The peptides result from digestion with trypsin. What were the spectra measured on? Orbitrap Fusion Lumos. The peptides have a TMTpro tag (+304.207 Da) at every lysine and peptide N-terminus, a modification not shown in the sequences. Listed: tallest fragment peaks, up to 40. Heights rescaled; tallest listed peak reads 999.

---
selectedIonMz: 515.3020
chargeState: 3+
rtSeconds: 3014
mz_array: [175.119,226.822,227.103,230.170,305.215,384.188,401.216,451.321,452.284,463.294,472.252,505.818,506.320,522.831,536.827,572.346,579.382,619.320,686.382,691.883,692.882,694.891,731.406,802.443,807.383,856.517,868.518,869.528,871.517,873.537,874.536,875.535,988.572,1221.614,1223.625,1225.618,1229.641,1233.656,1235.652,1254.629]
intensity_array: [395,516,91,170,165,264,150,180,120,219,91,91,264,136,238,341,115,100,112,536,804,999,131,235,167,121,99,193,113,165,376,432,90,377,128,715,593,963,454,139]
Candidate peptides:
  KGMFAPER - 0.99
Molecular formula: C57[13C]14H116N14[15N]4O17S; Backbone bonds with an ion: 5 of 7; Residues the ladder does not order: G2-M3, P6-E7
Fragment matches: 175.12 y1, 305.22 intact tag, 384.19 y3-NH3, 401.22 y3, 463.29 b3++, 472.25 y4, 536.83 b4++, 572.35 b5++, 619.32 y5, 807.38 y7